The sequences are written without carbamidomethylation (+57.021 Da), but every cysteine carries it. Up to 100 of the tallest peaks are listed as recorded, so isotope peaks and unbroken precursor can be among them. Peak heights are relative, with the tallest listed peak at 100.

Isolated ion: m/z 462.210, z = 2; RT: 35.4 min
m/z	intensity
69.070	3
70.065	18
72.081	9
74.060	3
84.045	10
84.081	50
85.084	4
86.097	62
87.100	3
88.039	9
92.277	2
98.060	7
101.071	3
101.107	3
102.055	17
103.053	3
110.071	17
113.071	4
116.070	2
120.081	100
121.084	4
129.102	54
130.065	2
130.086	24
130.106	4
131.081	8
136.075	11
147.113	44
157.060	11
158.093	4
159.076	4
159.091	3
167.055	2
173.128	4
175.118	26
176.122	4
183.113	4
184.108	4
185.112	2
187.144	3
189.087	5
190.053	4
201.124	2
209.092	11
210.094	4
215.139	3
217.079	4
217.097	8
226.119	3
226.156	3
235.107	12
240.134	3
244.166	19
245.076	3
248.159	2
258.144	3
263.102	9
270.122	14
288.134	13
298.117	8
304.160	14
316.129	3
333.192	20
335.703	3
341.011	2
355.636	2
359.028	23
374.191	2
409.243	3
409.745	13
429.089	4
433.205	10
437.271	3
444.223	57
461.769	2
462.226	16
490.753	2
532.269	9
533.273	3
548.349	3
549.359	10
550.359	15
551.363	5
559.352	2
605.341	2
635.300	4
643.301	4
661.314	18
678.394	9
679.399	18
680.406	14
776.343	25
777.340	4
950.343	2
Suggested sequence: FDEVEER
Certainty: almost certain
Not ruled out: none close
Modified residues: none; Formula: C39H58N10O16; Source protein: Uncharacterized protein (MEDL_56158, A0A8S3UN10); Residues: 163-169; Observed mass: 922.405 Da
Peak labels: {"175.118": "y(1)", "304.160": "y(2)", "433.205": "y(3)", "532.269": "y(4)", "661.314": "y(5)", "776.343": "y(6)", "263.102": "b(2)", "158.093": "y(1)-NH3", "643.301": "y(5)-H2O", "235.107": "a(2)", "72.081": "immonium V", "84.045": "immonium E-H2O", "88.039": "immonium D", "102.055": "immonium E", "120.081": "immonium F", "121.084": "immonium F iso1", "176.122": "y(1) iso1", "533.273": "y(4) iso1", "777.340": "y(6) iso1"}

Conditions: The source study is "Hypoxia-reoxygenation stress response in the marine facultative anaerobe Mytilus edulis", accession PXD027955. Source organism: Mytilus edulis. Experimental condition: material: digestive gland mitochondria; extract: phosphoprotein enrichment; treatment: normoxic control. The enzyme used for digestion was trypsin. The instrument in this experiment was Q Exactive.